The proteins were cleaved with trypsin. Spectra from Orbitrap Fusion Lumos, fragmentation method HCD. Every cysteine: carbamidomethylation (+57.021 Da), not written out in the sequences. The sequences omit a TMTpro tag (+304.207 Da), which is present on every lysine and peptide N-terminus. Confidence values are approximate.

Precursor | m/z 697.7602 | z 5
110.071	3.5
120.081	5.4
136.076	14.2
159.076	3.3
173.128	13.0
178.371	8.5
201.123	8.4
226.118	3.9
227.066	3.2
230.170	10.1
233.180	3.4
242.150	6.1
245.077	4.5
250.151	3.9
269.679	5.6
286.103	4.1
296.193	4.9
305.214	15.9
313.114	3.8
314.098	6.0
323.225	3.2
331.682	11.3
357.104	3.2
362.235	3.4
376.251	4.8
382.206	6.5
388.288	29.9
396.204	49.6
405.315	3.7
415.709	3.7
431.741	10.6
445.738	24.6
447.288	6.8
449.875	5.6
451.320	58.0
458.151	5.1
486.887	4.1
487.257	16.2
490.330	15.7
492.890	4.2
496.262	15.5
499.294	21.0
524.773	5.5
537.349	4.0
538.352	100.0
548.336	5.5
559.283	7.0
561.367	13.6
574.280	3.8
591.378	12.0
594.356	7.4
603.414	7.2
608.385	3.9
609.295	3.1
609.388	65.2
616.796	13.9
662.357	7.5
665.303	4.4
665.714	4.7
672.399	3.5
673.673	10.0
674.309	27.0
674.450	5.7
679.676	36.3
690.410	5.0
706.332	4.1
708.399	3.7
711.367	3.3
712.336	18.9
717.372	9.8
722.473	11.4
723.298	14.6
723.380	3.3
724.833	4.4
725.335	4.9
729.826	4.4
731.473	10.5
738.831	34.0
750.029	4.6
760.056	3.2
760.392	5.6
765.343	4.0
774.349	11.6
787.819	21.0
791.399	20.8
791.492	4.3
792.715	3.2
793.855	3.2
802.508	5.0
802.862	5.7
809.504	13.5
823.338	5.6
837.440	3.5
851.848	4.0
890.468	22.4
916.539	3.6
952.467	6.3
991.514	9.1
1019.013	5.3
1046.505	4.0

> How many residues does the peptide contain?
Residue count: 25.

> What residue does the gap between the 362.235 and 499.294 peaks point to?
It works out to 137.059, which fits histidine (H) (residue mass 137.059).

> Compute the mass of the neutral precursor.
3483.765 Da, from (m/z − 1.00728) × 5.

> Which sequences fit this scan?
GHYEVTGS(+79.97)DDEAGKLQGSGVSLASK
Estimated probability: 0.98

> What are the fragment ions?
y2 = 538.352, y3 = 609.388, y1 = 451.320, b4^2+ = 396.204, b11-H3PO4^2+ = 738.831, b10-H3PO4^2+ = 674.309, b5^2+ = 445.738, b5 = 890.468, b2 = 499.294, b11^2+ = 787.819, b4 = 791.399, b14^3+ = 712.336, b6-H2O^2+ = 487.257, whole tag = 305.214, int. GK = 490.330, b6^2+ = 496.262, b10^2+ = 723.298, immonium Y = 136.076, b9-H3PO4^2+ = 616.796, int. AGK = 561.367, y5 = 809.504, int. VT-CO = 173.128, y3-H2O = 591.378, b12-H3PO4^2+ = 774.349, y4 = 722.473, b3^2+ = 331.682, int. GKLQ = 731.473, b6 = 991.514, int. VT = 201.123, b3 = 662.357, int. GKL = 603.414, b8-H3PO4^2+ = 559.283, int. LQ = 242.150, b13-H3PO4^2+ = 802.862, int. KLQ = 674.450, y2^2+ = 269.679, b12^2+ = 823.338, b7^2+ = 524.773, b14-H3PO4^2+ = 1019.013, int. EAGK = 690.410, y3-H2O^2+ = 296.193, b15^3+ = 750.029, int. DE = 245.077, y5-H2O = 791.492, b13^2+ = 851.848, b2^2+ = 250.151, immonium H = 110.071, b1 = 362.235, int. TG = 159.076, int. DE-H2O = 227.066, b16^3+ = 792.715

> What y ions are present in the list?
y1, y2, y3, y4 and y5.

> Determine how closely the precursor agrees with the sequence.
Theoretical m/z = 697.7614, thus error = -1.7 ppm.